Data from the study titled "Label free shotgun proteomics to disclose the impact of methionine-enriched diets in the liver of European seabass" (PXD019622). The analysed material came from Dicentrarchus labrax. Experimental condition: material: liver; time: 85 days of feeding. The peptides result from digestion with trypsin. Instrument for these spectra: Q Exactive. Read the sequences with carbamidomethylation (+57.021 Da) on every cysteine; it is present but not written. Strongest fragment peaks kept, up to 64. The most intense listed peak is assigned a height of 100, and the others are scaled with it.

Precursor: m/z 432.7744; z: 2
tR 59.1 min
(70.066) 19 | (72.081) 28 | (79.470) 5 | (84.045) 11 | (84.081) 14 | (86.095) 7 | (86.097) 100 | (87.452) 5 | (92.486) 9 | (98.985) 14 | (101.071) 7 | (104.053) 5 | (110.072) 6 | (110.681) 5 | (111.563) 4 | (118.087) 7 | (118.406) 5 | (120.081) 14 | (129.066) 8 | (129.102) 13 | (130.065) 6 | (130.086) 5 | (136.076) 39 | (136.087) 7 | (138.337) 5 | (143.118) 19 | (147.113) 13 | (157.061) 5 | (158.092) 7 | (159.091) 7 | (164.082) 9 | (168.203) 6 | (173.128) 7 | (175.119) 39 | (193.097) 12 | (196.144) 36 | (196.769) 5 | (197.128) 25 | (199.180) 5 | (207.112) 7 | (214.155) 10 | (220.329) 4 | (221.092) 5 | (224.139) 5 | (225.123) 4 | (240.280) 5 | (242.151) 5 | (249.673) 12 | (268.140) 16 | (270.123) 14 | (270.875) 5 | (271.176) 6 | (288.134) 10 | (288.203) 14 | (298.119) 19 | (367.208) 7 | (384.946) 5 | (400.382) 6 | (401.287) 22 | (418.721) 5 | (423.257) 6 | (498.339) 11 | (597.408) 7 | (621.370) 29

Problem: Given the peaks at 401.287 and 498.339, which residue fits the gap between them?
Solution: Measured gap 97.052 versus residue mass 97.053: a match to proline (P).

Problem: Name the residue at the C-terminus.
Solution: Arginine [R].

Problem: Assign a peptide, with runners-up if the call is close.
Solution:
1. [Gln->pyro-Glu]-QRVPLLR, probability 0.99

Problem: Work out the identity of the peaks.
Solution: 70.066 imm P, 72.081 imm V, 84.045 a1, 86.097 imm L/I, 101.071 imm Q, 158.092 y1-NH3, 175.119 y1, 249.673 y4++, 268.140 b2, 271.176 y2-NH3, 288.203 y2, 367.208 b3, 401.287 y3, 498.339 y4, 597.408 y5

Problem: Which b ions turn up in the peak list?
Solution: b2 and b3.